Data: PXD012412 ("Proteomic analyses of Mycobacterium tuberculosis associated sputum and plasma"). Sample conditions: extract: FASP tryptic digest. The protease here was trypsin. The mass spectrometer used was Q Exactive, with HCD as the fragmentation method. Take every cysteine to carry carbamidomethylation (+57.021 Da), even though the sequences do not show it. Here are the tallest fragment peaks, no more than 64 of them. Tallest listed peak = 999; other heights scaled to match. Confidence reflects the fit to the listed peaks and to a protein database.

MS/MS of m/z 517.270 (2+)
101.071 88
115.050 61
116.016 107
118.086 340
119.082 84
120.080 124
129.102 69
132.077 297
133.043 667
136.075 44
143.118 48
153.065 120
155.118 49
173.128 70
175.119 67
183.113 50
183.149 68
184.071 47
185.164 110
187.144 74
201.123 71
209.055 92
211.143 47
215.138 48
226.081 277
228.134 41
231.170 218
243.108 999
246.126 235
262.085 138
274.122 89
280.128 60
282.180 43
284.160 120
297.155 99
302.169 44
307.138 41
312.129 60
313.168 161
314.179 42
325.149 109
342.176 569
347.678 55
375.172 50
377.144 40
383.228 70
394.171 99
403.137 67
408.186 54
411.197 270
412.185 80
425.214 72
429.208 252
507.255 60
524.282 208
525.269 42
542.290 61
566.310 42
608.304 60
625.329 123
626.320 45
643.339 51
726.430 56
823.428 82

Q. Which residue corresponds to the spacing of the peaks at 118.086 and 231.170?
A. The spacing comes out at 113.084. That corresponds to leucine or isoleucine (L/I), residue mass 113.084.

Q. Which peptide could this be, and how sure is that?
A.
- NQVSLTCLV (confidence 0.99)

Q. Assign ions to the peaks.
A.
Imm-Q: 101.071
y_1: 118.086
Imm-C(cam): 133.043
int. SL-28: 173.128
int. SL-18: 183.113
int. LT-28: 187.144
int. SL: 201.123
int. LT: 215.138
b_2-17: 226.081
int. QV: 228.134
y_2: 231.170
b_2: 243.108
int. CL-28: 246.126
int. TC: 262.085
int. CL: 274.122
int. SLT-18: 284.160
int. SLT: 302.169
a_3: 314.179
b_3-17: 325.149
b_3: 342.176
int. LTC: 375.172
b_4-18: 411.197
b_4-17: 412.185
b_4: 429.208
b_5-18: 524.282
b_5-17: 525.269
b_5: 542.290
b_6-18: 625.329
b_6: 643.339

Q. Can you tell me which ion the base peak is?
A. The peak at m/z 243.108 belongs to b_2, i.e. the first 2 residues (NQ), charge 1+.